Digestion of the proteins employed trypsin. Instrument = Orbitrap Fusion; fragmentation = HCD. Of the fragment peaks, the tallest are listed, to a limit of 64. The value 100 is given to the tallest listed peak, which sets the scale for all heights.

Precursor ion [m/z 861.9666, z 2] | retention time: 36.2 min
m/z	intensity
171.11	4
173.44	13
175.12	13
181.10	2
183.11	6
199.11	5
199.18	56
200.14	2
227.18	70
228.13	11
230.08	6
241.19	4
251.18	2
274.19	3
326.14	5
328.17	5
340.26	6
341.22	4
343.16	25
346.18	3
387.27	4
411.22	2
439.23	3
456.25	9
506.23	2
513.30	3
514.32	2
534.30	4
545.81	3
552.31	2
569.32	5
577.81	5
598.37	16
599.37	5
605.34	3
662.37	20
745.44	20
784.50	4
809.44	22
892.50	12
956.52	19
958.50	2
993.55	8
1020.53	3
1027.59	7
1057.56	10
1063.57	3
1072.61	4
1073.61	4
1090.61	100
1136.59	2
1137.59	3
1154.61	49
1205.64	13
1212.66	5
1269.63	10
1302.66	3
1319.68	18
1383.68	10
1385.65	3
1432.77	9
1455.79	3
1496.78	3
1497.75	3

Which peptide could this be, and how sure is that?
ILLNDPTFFGAM[Oxidation]LVR
Certainty: 99%
Other possibilities: -

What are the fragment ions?
171.11 (int PT-CO) | 175.12 (y1) | 181.10 (int PT-H2O) | 199.11 (int PT) | 199.18 (a2) | 200.14 (int LN-CO) | 227.18 (b2) | 228.13 (int LN) | 230.08 (int ND) | 274.19 (y2) | 328.17 (int PTF-H2O) | 340.26 (b3) | 341.22 (int LLN) | 343.16 (int LND) | 346.18 (int PTF) | 387.27 (y3) | 534.30 (y4) | 545.81 (y10-CH4SO++) | 552.31 (b5-NH3) | 577.81 (y10++) | 598.37 (y6-CH4SO) | 605.34 (y5) | 662.37 (y6) | 745.44 (y7-CH4SO) | 809.44 (y7) | 892.50 (y8-CH4SO) | 993.55 (y9-CH4SO) | 1057.56 (y9) | 1090.61 (y10-CH4SO) | 1136.59 (y10-H2O) | 1137.59 (y10-NH3) | 1154.61 (y10) | 1205.64 (y11-CH4SO) | 1269.63 (y11) | 1319.68 (y12-CH4SO) | 1383.68 (y12) | 1432.77 (y13-CH4SO)